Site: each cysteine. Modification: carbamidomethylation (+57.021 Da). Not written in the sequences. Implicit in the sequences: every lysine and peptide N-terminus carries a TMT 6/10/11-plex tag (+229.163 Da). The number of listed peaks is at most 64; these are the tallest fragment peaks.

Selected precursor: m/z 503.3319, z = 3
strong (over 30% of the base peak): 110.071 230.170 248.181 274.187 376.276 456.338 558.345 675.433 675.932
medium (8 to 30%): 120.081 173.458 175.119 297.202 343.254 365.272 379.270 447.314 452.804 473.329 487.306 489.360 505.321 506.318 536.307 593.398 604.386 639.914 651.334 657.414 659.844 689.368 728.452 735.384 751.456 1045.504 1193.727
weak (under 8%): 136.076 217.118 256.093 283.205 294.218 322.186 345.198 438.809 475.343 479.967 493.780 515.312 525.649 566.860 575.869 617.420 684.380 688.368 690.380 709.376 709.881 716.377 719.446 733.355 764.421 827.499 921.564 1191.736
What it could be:
1. KGLFVEK, 99%
PTMs: only the fixed ones; Calculated mass: 1506.9742 Da; Mass error: -0.2 ppm; Matched intensity: 25%; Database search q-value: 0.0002; Protein: Ubiquitin carboxyl-terminal hydrolase 24 (USP24, Q9UPU5); Position in protein: 2105-2111; Taxon: Homo sapiens; Observed mass: 1506.974 Da; Order taken from the database: G2-L3
Peak labels: {"120.08": "imm F", "230.17": "cleaved tag", "294.22": "b(1)++", "376.28": "y(1)", "379.27": "b(3)++", "452.80": "b(4)++", "487.31": "y(2)-H2O", "505.32": "y(2)", "558.35": "b(6)-NH3++", "566.86": "b(6)++", "604.39": "y(3)", "751.46": "y(4)", "921.56": "y(6)"}

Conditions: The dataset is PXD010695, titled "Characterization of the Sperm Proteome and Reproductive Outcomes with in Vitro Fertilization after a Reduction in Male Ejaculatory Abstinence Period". Source species: Homo sapiens. The study asks why semen from a short ejaculatory abstinence gives better sperm quality and IVF outcomes. Normal men gave a semen sample after 3–7 days of abstinence and a second one after 1–3 hours, and sperm proteomes and protein lysine modifications were compared between the two abstinence periods. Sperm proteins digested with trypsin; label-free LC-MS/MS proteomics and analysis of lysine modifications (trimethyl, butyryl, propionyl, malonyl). Recorded for this sample: material: sperm from semen; clinical group: normal. Digestion was done with trypsin. These are HCD spectra acquired on Orbitrap Fusion.